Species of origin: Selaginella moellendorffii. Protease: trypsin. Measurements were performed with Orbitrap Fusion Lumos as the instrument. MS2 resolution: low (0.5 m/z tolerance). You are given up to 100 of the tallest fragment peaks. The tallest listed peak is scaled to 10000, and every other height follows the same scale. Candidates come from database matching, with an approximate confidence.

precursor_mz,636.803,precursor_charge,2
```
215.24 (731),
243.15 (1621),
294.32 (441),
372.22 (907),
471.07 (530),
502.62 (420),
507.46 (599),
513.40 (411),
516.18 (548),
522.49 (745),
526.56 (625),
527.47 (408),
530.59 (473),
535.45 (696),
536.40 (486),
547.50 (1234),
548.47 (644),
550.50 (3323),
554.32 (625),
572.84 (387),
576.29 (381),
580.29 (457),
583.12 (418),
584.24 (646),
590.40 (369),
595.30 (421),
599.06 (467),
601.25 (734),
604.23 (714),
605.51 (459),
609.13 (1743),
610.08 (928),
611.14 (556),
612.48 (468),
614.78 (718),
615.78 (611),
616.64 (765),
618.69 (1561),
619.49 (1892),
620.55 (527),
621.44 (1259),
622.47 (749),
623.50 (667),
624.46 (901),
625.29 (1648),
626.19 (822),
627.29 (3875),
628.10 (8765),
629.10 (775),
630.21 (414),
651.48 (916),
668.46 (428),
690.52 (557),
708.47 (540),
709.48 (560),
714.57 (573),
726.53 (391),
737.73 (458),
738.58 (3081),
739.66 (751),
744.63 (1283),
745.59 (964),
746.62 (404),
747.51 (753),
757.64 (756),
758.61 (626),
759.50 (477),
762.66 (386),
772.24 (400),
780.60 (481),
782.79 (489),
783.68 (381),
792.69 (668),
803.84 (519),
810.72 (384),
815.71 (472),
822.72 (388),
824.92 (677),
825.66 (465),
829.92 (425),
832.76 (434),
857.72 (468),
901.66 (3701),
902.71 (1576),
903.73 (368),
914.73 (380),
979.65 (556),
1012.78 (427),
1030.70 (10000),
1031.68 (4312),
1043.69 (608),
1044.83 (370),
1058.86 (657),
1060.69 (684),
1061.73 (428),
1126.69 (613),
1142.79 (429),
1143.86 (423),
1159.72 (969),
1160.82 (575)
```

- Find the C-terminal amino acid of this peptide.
  Residue: lysine (K).

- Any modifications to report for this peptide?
  No reportable modification.

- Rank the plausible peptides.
  IEEYSEEVFK
Est. probability: 99%

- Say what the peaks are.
  a2 215.24
b2 243.15
y2 294.32
b3 372.22
a4 507.46
y4 522.49
b4 535.45
b5 622.47
p-H2O++ 628.10
y5 651.48
y6 738.58
y6 iso1 739.66
y7 901.66
y7 iso1 902.71
b8 979.65
y8 1030.70
y8 iso1 1031.68
b9 1126.69
y9 1159.72
y9 iso1 1160.82

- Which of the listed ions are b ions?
  b2, b3, b4, b5, b8 and b9.

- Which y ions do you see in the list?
  y2, y4, y5, y6, y7, y8 and y9.

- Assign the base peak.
  The m/z 1030.70 peak is y8, meaning the last 8 residues (EYSEEVFK), charge 1+.

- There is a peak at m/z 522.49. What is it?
  m/z 522.49 is y4: the last 4 residues (EVFK), charge 1+.